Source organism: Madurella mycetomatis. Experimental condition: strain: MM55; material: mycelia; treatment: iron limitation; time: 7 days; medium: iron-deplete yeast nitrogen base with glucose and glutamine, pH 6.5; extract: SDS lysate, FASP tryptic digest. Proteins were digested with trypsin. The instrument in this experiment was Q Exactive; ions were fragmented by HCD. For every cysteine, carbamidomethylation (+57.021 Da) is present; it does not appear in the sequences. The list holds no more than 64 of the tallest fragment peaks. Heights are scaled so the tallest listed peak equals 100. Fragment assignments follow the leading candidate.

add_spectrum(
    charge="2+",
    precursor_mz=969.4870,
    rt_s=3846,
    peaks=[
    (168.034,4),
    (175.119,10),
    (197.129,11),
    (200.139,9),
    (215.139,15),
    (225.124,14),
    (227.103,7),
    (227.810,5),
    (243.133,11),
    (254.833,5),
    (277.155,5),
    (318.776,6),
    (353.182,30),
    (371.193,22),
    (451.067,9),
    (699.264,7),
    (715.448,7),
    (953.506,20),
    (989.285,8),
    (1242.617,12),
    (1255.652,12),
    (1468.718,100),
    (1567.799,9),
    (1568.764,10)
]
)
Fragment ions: y_1 +R 175.119, y_9 953.506, y_12 +SAM 1242.617, y_14 +PE 1468.718, b_2 +EI 243.133, b_3 +Q 371.193, b_2-H2O 225.124, b_3-H2O 353.182, a_2 215.139, internal VP 197.129, internal PE 227.103
Candidate sequences:
  EIQVPESAMGGVYSTLTR (fairly confident)
Modifications: none | Bonds covered: 6 of 17 | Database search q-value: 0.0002 | Protein: Elongation factor 2 (MMYC01_204380, A0A175W8E2) | Taxon: Madurella mycetomatis | Measured neutral mass: 1936.959 Da | Peptide ends: one end was not made by the enzyme | Order taken from the database: E1-I2, P5-E6, S7-M9, G10-T17